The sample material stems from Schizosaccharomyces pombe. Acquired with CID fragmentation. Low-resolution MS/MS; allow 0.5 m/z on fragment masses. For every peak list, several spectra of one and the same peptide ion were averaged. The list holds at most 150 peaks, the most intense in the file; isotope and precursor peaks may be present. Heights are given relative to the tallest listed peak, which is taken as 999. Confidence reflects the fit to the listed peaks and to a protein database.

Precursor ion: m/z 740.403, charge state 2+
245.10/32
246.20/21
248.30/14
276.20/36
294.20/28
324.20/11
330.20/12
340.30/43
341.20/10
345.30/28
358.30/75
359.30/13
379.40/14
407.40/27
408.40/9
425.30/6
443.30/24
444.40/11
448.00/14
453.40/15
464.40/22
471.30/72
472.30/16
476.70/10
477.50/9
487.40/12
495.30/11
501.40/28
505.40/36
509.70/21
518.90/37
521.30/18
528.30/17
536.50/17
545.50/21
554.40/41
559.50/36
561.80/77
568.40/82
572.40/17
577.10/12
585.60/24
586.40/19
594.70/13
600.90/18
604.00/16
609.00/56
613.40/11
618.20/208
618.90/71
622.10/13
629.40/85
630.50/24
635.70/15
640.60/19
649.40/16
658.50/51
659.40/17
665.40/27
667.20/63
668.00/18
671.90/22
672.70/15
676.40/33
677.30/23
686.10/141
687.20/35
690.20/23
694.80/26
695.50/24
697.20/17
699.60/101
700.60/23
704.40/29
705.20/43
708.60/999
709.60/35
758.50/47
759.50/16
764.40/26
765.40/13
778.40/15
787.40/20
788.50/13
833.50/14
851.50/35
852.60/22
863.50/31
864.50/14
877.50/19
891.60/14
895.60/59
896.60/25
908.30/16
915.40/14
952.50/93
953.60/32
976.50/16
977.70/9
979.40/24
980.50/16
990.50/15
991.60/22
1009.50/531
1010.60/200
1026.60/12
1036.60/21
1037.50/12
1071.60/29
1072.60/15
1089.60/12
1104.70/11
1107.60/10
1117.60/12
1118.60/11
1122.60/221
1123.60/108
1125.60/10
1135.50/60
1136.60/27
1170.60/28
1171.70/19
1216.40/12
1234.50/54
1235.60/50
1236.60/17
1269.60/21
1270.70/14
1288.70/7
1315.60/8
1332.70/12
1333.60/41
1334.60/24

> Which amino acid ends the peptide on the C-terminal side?
Lysine, i.e. K.

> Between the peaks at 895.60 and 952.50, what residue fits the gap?
Taking the difference yields 56.90, in agreement with glycine (G), residue mass 57.02.

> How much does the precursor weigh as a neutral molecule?
By the relation M = (m/z − 1.00728) × 2, M is 1478.791 Da.

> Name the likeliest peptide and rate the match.
M(+15.99)PLIGGHEGAGVVVK
Confidence: almost certain, 99%

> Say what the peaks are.
245.10 → b2
345.30 → y3
358.30 → b3
359.30 → b3 13C
443.30 → a4
471.30 → b4
472.30 → b4 13C
501.40 → y5
554.40 → y6-H2O
568.40 → b12++
618.20 → y13++ or b13++
629.40 → y7
630.50 → y7 13C
704.40 → b7-H2O
758.50 → y8
759.50 → y8 13C
851.50 → b8
852.60 → b8 13C
895.60 → y9
896.60 → y9 13C
952.50 → y10
953.60 → y10 13C
979.40 → b10
980.50 → b10 13C
991.60 → y11-H2O
1009.50 → y11
1010.60 → y11 13C
1036.60 → b11
1037.50 → b11 13C
1122.60 → y12
1123.60 → y12 13C
1135.50 → b12
1136.60 → b12 13C
1234.50 → b13
1333.60 → b14
1334.60 → b14 13C

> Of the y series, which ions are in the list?
y3, y5, y7, y8, y9, y10, y11 and y12.

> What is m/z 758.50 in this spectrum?
The signal at m/z 758.50 is annotated y8: the last 8 residues (EGAGVVVK), charge 1+.

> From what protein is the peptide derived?
Alcohol dehydrogenase (adh1, P00332), residues 63 to 77.